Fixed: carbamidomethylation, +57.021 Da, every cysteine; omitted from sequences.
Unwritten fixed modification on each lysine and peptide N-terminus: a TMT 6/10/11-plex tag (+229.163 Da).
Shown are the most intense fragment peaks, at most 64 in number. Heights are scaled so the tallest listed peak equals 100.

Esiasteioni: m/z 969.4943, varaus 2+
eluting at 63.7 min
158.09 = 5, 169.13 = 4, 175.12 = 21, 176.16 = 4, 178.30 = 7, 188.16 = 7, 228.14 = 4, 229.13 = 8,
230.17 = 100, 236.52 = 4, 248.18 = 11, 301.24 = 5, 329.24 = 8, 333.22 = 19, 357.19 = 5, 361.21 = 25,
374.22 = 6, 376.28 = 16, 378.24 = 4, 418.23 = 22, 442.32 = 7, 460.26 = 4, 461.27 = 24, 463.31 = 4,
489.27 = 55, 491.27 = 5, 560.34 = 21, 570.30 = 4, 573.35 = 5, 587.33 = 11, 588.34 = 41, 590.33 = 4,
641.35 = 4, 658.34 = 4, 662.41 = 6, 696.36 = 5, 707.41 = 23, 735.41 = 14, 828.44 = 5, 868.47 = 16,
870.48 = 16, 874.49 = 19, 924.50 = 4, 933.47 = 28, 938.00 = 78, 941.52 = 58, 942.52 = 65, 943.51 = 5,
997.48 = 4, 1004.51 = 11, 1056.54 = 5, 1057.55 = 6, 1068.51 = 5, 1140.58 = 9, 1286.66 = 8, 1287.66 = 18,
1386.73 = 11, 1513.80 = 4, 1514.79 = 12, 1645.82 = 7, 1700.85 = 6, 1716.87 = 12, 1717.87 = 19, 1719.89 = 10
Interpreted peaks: 175.12 (y1 +R) | 374.22 (y4 +GAA) | 587.33 (y7 +GGV) | 870.48 (y10 +PVS) | 941.52 (y11 +A) | 1056.54 (y12 +D) | 361.21 (b1 +M) | 418.23 (b2 +G) | 489.27 (b3 +A) | 588.34 (b4 +V) | 735.41 (b5 +F) | 997.48 (b7 +M(ox)D) | 1068.51 (b8 +A) | 158.09 (y1-NH3) | 229.13 (y2-NH3) | 357.19 (y4-NH3) | 570.30 (y7-NH3) | 924.50 (y11-NH3) | 1286.66 (y14-CH4SO) | 933.47 (b7-CH4SO) | 1004.51 (b8-CH4SO) | 1287.66 (b11-CH4SO) | 333.22 (a1) | 461.27 (a3) | 560.34 (a4) | 707.41 (a5) | 228.14 (internal-GAV) | 230.17 (whole tag) | 942.52 (y11+i) | 1057.55 (y12+i)
ID: MGAVFM(ox)DAPVSGGVGAAR (confidence 99%)
Calculated monoisotopic mass: 1936.9702 Da
Error: +2.0 ppm
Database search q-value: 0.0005
Stretches of unproven order: P9-S11, G12-V14, G15-A17

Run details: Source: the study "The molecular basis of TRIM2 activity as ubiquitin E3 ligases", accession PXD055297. Species listed for the study: Homo sapiens and Mus musculus. Sample conditions: method: TMT isobaric labelling, high pH reversed-phase fractionation, nanoLC-MS/MS DDA; fraction: fraction 3. The enzyme used for digestion was trypsin. The technique used to fragment the peptides was HCD.